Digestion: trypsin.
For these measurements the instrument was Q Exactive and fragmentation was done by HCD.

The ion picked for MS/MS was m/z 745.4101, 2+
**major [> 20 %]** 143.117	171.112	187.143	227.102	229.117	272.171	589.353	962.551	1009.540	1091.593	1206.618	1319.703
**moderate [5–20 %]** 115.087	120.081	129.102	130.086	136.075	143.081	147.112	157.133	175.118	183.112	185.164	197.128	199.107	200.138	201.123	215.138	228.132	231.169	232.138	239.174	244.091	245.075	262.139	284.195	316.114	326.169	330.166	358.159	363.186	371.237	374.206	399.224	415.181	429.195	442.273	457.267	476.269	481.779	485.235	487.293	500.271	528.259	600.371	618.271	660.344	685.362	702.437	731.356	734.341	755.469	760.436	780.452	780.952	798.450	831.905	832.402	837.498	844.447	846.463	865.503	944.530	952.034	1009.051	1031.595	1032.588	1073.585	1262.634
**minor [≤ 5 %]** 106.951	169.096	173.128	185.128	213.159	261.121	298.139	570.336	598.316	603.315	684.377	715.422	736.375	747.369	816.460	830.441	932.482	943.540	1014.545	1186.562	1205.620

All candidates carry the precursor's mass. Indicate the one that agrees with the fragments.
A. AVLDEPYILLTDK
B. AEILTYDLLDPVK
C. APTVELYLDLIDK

Answer: A
For the b and y ions, the match counts are 17 for A, 1 for B and 3 for C.

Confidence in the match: very strong
Peaks accounted for: y1-H2O+ at 129.102, y1-NH3+ at 130.086, immonium Y at 136.075, a2+ at 143.117, y1+ at 147.112, b2+ at 171.112, internal VL-CO at 185.164, internal LT-CO at 187.143, internal LT-H2O at 197.128, internal EP-CO at 199.107, internal LD-CO at 201.123, internal VL at 213.159, internal LT at 215.138, internal EP at 227.102, internal LD at 229.117, internal DE at 245.075, internal PY at 261.121, y2+ at 262.139, b3+ at 284.195, internal LTD at 330.166, internal LDE at 358.159, y3+ at 363.186, internal PYI at 374.206, b4+ at 399.224, y4+ at 476.269, y8++ at 481.779, internal PYIL at 487.293, a5+ at 500.271, b5+ at 528.259, y5+ at 589.353, internal PYILL at 600.371, y6+ at 702.437, y7+ at 865.503, y8+ at 962.551, b9+ at 1014.545, y9-H2O+ at 1073.585, y9+ at 1091.593, y10+ at 1206.618, y11+ at 1319.703